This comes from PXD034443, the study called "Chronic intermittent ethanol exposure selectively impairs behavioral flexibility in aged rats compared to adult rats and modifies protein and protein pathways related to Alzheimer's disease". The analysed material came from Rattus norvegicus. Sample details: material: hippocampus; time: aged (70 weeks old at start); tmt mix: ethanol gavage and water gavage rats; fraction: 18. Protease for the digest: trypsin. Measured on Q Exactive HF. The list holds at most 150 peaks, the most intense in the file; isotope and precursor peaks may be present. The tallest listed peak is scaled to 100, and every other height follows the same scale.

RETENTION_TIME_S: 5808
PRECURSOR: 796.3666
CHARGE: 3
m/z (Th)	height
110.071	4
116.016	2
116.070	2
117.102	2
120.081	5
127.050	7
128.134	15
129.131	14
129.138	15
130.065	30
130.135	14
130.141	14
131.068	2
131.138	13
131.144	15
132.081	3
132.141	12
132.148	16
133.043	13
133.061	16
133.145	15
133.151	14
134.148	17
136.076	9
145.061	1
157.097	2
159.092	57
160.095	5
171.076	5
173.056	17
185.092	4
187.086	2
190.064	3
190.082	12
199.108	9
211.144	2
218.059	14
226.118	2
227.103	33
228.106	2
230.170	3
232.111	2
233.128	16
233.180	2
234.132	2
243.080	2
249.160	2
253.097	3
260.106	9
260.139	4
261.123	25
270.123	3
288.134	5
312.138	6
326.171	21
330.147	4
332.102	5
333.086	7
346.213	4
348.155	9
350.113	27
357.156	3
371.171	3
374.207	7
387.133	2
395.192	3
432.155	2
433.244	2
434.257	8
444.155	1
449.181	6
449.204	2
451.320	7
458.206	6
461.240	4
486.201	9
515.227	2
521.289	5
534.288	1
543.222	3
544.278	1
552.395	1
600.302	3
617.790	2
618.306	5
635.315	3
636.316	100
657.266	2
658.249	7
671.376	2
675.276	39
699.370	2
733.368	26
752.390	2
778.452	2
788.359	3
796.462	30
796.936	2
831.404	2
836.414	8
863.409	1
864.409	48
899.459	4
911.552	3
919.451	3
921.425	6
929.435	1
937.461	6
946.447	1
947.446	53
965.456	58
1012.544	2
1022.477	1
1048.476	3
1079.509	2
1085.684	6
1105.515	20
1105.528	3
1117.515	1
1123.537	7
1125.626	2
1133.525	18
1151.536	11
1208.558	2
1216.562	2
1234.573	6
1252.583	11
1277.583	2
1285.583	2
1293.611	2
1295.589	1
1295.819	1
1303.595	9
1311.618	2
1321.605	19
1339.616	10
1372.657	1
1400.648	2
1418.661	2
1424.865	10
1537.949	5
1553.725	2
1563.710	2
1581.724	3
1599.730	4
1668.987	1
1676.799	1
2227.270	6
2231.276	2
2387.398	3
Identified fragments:
190.082 y2 +GN
350.113 y3 +C(cam)
449.181 y4 +V
675.276 y6 +PE
788.359 y7 +I
1048.476 y9 +PY
434.257 b1 +(tmtpro)-E
521.289 b2 +S
636.316 b3 +D
733.368 b4 +P
864.409 b5 +M
965.456 b6 +T
1151.536 b7 +W
1252.583 b8 +T
1339.616 b9 +S
1599.730 b11 +PY
173.056 y2-NH3
332.102 y3-H2O
333.086 y3-NH3
432.155 y4-NH3
657.266 y6-H2O
658.249 y6-NH3
618.306 b3-H2O
947.446 b6-H2O
1133.525 b7-H2O
1234.573 b8-H2O
1321.605 b9-H2O
1418.661 b10-H2O
1581.724 b11-H2O
836.414 a5
937.461 a6
1123.537 a7
1311.618 a9
157.097 SP-CO internal
185.092 SP internal
190.064 C(cam)G-CO internal
199.108 PE-CO internal
211.144 IP internal
218.059 C(cam)G internal
227.103 PE internal
232.111 VC(cam)-CO internal
233.128 PY-CO internal
260.106 VC(cam) internal
260.139 TW-CO internal
261.123 PY internal
270.123 TW-H2O internal
288.134 TW internal
312.138 PMT-H2O internal
326.171 PEV internal
330.147 PMT internal
348.155 SPY internal
374.207 PYI internal
449.204 TSPY internal
461.240 SPYI internal
486.201 PEVC(cam) internal
543.222 PEVC(cam)G internal
600.302 PYIPE internal
699.370 PYIPEV internal
133.043 imm C(cam)
136.076 imm Y
159.092 imm W
128.134 tag reporter
129.131 tag reporter
129.138 tag reporter
130.135 tag reporter
130.141 tag reporter
131.138 tag reporter
131.144 tag reporter
132.141 tag reporter
132.148 tag reporter
133.145 tag reporter
133.151 tag reporter
134.148 tag reporter
160.095 imm W 13C
228.106 PE internal 13C
234.132 PY-CO internal 13C
Peptide candidates: {"(tmtpro)-ESDPMTWTSPYIPEVC(cam)GN": 0.99}
Cleavages seen: 14 of 17 | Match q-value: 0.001 | Species: Rattus norvegicus | Observed mass: 2386.078 Da | Termini: one end was not made by the enzyme | Residues the ladder does not order: P10-Y11, P13-E14, G17-N18